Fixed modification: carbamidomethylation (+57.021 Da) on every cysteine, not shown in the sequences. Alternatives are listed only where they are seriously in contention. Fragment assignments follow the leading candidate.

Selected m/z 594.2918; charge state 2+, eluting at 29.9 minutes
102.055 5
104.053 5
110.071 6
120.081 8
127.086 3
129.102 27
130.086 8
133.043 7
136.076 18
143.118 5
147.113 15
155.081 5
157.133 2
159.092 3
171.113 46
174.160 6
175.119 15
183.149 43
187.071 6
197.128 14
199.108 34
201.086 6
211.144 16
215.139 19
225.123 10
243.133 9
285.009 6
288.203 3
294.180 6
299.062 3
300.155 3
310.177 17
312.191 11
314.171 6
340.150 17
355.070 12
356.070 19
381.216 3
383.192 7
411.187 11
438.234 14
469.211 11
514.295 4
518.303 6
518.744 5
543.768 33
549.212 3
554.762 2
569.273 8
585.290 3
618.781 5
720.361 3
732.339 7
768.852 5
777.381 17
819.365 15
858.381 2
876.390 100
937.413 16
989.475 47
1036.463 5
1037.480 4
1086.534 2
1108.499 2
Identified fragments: y1 +K = 147.11; y2 +Y = 310.18; y3 +A = 381.22; y4 +G = 438.23; y5 +M = 569.27; y6 +Y = 732.34; y7 +S = 819.37; y8 +G = 876.39; y9 +I = 989.48; y10 +P = 1086.53; y10^2 = 543.77; b2 +TP = 199.11; b3 +I = 312.19; y1-H2O = 129.10; y1-NH3 = 130.09; y8-H2O = 858.38; b3-H2O = 294.18; a2 = 171.11; prec-H2O^2 = 585.29; int PI-CO = 183.15; int PI = 211.14; imm. M = 104.05; imm. Y = 136.08
Rank 1: TPIGSYMGAYK (0.99)
Mods: none
Calculated monoisotopic mass: 1186.5692 Da
Precursor mass error: -0.2 ppm
Matched intensity: 61%
Bond coverage: 10 of 10
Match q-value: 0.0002

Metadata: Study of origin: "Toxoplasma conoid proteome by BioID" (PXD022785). Sample from Toxoplasma gondii RH. Conditions of this sample: strain: RH Δku80 TATi; material: tachyzoites; treatment: biotin; dose: 150 µM; time: 24 h; medium: ED1 medium in human foreskin fibroblasts; extract: streptavidin pulldown. Proteins were subjected to digestion with trypsin. Instrument = Q Exactive.